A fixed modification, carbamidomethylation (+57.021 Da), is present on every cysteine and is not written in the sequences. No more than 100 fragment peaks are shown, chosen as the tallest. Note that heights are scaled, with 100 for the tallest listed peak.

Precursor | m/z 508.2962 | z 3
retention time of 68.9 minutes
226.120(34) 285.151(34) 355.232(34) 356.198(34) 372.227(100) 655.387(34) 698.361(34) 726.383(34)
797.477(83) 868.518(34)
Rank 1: VNAIAWALAQIPQK (confidence 90%)
Mods: none
Elemental formula: C71H115N19O18
Monoisotopic mass: 1521.8667 Da
Precursor mass error: +0.0 ppm
Organism: Mus musculus
Precursor neutral mass: 1521.867 Da
Peak identities: [(285.151, "b3"), (372.227, "y3"), (655.387, "y12^2+"), (726.383, "b7"), (797.477, "y7"), (868.518, "y8")]

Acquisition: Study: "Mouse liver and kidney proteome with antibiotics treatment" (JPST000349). The sample under study is from Mus musculus. The peptides result from digestion with trypsin. For these measurements the instrument was TripleTOF 5600.